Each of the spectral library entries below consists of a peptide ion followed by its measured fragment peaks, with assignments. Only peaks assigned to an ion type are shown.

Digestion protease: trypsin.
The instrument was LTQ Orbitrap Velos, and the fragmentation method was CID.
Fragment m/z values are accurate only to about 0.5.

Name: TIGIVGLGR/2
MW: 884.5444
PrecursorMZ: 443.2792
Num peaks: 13
175.08 5 y1+
187.11 11 a2+
215.01 9 b2+
272.10 5 b3+
385.25 15 b4+
402.27 14 y4+
434.23 100 parent-H2O++
466.36 4 b5-H2O+
484.26 12 b5+
501.40 31 y5+
502.39 5 y5+ isotope
671.53 36 y7+
711.47 3 b8+
Confidence in the match: 0.98